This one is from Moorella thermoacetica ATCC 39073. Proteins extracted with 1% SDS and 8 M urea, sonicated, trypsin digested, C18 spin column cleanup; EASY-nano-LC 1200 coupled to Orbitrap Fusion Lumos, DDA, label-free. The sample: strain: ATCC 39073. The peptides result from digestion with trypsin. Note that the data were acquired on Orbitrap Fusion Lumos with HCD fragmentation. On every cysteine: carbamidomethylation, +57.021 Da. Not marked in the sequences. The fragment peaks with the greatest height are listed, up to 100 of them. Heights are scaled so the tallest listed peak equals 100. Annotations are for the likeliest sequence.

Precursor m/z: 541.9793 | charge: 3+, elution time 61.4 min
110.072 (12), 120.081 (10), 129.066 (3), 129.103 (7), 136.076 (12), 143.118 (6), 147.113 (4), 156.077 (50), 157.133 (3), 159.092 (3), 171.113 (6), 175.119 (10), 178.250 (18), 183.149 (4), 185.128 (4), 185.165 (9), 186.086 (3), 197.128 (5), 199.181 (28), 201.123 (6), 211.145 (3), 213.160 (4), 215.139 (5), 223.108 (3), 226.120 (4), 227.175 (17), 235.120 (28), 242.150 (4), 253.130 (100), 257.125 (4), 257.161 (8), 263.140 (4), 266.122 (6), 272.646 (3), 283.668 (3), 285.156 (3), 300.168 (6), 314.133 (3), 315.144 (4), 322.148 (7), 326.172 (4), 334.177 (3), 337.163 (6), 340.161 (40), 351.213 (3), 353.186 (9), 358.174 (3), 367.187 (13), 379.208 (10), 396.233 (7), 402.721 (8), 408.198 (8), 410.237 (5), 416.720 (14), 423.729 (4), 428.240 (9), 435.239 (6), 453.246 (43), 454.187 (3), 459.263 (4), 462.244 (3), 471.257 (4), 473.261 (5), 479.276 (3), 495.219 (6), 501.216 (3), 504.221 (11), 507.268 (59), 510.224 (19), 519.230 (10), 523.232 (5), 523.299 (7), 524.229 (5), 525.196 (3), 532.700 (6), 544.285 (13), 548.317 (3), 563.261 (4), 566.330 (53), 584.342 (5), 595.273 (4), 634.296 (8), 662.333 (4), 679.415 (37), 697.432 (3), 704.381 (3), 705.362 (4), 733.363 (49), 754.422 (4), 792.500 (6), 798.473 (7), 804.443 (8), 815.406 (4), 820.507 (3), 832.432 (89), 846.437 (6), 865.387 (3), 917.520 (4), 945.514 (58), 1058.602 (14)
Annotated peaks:
110.072 → H immonium
143.118 → a2
156.077 → y1
171.113 → b2
185.165 → int VI-CO
199.181 → int II-CO
201.123 → int IS
213.160 → int VI
226.120 → int QP
227.175 → int II
235.120 → y2-H2O
242.150 → b3
253.130 → y2
283.668 → y5^2+
322.148 → y3-H2O
326.172 → int PEV
337.163 → int AHQ
340.161 → y3
351.213 → a4
367.187 → b7^2+
379.208 → b4
408.198 → int AAHQ
416.720 → b8^2+
435.239 → y4-H2O
453.246 → y4
473.261 → b9^2+
479.276 → a5
507.268 → b5
548.317 → y5-H2O
566.330 → y5
679.415 → y6
733.363 → b7
754.422 → y14-NH3^2+
792.500 → y7
815.406 → b8-NH3
832.432 → b8
917.520 → a9
945.514 → b9
1058.602 → b10
Match: VAAHQPEVIIIISPH
Certainty: 99%
PTMs: none
Chemical formula: C75H122N20O20
Calculated mass: 1622.9144 Da
Share of listed intensity explained: 70%
Precursor neutral mass: 1622.916 Da
Order taken from the database: V1-A2, P6-E7